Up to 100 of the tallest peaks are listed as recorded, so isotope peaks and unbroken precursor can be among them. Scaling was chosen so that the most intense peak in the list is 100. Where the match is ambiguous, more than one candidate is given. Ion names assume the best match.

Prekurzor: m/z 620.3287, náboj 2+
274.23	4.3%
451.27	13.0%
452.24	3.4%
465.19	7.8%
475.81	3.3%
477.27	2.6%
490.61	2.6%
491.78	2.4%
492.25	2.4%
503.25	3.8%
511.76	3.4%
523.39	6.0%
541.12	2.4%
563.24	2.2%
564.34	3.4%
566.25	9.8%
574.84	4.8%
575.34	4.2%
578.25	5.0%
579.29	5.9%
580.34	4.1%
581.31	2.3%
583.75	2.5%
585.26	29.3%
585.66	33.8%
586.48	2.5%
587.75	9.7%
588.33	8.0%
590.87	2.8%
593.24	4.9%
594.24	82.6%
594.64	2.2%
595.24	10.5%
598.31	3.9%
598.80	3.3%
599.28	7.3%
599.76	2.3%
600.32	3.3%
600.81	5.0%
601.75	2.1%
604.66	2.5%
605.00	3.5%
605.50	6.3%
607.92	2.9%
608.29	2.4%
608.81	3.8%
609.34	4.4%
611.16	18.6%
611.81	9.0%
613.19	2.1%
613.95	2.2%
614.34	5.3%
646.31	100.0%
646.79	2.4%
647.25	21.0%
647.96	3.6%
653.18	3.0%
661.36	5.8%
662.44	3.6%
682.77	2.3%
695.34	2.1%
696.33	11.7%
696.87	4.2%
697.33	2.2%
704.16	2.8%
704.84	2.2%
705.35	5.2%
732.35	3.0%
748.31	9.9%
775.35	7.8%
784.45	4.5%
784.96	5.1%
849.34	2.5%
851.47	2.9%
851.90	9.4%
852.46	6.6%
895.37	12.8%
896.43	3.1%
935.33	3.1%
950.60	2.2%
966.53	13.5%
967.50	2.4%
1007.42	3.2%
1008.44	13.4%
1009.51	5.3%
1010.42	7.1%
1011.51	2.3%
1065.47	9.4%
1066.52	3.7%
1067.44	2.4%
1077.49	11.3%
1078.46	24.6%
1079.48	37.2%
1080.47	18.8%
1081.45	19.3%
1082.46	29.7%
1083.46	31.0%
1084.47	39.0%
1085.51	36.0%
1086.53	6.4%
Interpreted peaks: 492.25 is y(4), 646.31 is y(6), 775.35 is y(7), 465.19 is b(1), 594.24 is b(2), 748.31 is b(4), 895.37 is b(5), 1008.44 is b(6), 1065.47 is b(7), 566.25 is a(2), 611.16 is prec-H2O^2, 896.43 is b(5)+i, 1009.51 is b(6)+i, 1066.52 is b(7)+i
Proposed peptides:
1) (tmtpro)-C(cam)EPGFLGR 0.98
Chemical formula: C48[13C]7H87N13[15N]2O15S
Matched intensity: 31%
Cleavages seen: 6 of 7
Measured neutral mass: 1238.643 Da
Stretches of unproven order: P3-G4

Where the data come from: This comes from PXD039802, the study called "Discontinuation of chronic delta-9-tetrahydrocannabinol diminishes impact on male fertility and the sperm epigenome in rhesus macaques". Sample origin: Macaca mulatta. Adult male rhesus macaques consumed daily THC edibles with stepwise dose increases, then stopped THC; each animal served as its own control. Seminal fluid was sampled before THC, at moderate and heavy THC doses, and after discontinuation, and compared by TMT quantitative proteomics. Sample conditions: run type: fraction series; material: seminal fluid; mixed conditions: pre-THC, moderate THC, heavy THC and post-discontinuation samples plus pooled reference. Protein digestion was performed with trypsin. These spectra were measured on Orbitrap Fusion. The fragment scans are low resolution (about ±0.5 m/z).